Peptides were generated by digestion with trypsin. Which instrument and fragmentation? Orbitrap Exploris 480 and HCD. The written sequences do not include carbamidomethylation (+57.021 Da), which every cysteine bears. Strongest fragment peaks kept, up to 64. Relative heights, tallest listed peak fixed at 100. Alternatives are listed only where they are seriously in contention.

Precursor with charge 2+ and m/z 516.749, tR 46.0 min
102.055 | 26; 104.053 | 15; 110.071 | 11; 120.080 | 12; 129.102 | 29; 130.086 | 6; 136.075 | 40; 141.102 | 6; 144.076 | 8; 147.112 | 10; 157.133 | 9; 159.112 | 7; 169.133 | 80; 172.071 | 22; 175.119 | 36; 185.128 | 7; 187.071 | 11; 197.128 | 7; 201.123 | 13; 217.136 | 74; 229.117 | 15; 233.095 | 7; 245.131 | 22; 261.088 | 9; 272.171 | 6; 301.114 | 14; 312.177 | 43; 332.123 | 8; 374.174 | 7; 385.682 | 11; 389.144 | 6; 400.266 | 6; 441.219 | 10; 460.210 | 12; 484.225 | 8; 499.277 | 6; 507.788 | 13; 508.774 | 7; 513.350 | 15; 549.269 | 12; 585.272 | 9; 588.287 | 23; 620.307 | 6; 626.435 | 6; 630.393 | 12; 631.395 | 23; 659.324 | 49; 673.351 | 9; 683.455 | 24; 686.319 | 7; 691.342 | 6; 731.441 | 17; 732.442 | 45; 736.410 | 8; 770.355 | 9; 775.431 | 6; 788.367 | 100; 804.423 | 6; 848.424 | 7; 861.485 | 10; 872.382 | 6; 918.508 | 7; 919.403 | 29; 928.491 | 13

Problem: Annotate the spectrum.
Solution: y1 +R = 175.119, y2 +H = 312.177, y3 +E = 441.219, y4 +F = 588.287, y5 +A = 659.324, y6 +E = 788.367, y7 +M = 919.403, y7++ = 460.210, b2 +LM = 245.131, b3 +E = 374.174, y6-H2O = 770.355, y6-H2O++ = 385.682, a2 = 217.136, ME-CO internal = 233.095, ME internal = 261.088, E immonium = 102.055, M immonium = 104.053, H immonium = 110.071, F immonium = 120.080

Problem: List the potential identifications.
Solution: LMEAFEHR (prob. 0.99)
Another precursor seems to contribute: EGYGLLRPK, 2+, precursor 516.79. Ions: y1 = 147.112, b2 = 187.071, y3 = 400.266, y4 = 513.350, y5 = 626.435, y6 = 683.455